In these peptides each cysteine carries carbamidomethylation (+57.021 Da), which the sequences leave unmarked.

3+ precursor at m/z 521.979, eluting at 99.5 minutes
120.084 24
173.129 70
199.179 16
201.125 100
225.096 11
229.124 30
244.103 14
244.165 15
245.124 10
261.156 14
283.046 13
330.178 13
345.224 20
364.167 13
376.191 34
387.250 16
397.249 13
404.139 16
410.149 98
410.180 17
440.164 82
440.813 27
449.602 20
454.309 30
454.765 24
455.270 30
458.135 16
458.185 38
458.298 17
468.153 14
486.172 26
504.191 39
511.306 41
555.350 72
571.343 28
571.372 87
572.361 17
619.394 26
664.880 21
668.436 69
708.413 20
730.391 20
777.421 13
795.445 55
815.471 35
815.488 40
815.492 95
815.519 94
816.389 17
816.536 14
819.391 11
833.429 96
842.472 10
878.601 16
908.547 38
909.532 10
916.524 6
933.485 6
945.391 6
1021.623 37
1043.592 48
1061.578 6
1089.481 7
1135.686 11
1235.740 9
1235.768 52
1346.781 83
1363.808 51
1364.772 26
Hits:
1. SLQTLILSHPSVIR	very likely
Mods: none
Formula: C70H122N20O20
Calculated monoisotopic mass: 1562.9144 Da
Matched intensity: 26%
Stretches of unproven order: S1-L2, T4-L5, H9-R14
Peak identities: 173.129: a2 | 201.125: b2 | 454.765: y8++ | 455.270: y12+++ | 511.306: y9++ | 708.413: y6 | 777.421: y7-H2O | 795.445: y7 | 908.547: y8 | 1021.623: y9 | 1235.740: y11 | 1346.781: y12-NH3 | 1363.808: y12

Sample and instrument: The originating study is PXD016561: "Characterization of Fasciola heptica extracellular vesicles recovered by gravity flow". Material from Fasciola hepatica was analysed. Experimental condition: material: extracellular vesicles from excretory-secretory products; time: adult stage, 5 h culture; extract: gravity flow dialysis isolation. Proteolysis was carried out with trypsin.